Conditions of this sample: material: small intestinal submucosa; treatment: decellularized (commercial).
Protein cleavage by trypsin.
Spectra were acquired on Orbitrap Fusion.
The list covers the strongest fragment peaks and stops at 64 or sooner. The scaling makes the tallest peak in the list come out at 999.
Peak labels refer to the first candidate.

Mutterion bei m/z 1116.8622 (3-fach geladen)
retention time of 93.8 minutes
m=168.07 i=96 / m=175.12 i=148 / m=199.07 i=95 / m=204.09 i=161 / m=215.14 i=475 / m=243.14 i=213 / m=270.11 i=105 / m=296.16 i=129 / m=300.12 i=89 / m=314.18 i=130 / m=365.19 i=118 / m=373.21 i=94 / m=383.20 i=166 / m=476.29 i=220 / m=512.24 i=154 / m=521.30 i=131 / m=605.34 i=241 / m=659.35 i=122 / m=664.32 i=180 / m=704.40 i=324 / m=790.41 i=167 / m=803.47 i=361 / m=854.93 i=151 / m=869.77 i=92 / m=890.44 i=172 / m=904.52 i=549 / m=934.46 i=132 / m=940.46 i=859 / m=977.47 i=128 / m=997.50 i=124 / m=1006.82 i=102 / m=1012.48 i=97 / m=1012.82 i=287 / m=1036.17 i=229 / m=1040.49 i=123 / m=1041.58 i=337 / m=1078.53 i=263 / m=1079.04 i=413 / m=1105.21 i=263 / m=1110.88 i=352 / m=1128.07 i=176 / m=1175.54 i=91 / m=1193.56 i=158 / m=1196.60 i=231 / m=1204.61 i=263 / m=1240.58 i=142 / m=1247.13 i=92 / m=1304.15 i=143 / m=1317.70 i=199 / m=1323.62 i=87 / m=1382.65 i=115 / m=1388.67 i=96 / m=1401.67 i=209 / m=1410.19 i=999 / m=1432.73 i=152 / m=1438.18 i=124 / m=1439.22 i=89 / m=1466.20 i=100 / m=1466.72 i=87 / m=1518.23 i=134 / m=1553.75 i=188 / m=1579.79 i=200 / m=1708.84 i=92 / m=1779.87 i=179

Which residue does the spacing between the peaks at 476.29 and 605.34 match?
That is a gap of 129.05, so it matches glutamate (E) (residue mass 129.04).

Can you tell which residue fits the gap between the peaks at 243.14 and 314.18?
For a gap of 71.04, the match is alanine (A), with residue mass 71.04.

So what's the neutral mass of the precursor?
3347.565 Da, where the mass equals 3 times (m/z − 1.00728).

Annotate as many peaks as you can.
y1	175.12
a2	215.14
b2	243.14
b3-H2O	296.16
b3	314.18
b4-H2O	383.20
y4	476.29
b5-H2O	512.24
y9^2	521.30
y5	605.34
y11^2	659.35
PDNTHV internal	664.32
y6	704.40
y13^2	790.41
y7	803.47
y14^2	854.93
y15^2	890.44
y8	904.52
y26^3	1012.48
y26^3 M+1	1012.82
y27^3	1036.17
y9	1041.58
y18^2	1078.53
y18^2 M+1	1079.04
precursor-H2O^3	1110.88
y19^2	1128.07
b11-H2O	1175.54
b11	1193.56
y20^2	1196.60
y10	1204.61
y21^2	1247.13
y22^2	1304.15
y11	1317.70
y24-NH3^2	1401.67
y24^2	1410.19
y12	1432.73
y25-NH3^2	1466.20
y26^2	1518.23
y27^2	1553.75
y13	1579.79
y14	1708.84
y15	1779.87

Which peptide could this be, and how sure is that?
#1 EIASEPDNTHVYNVAEFDLM[Dioxidation]HTVVESLTR	90%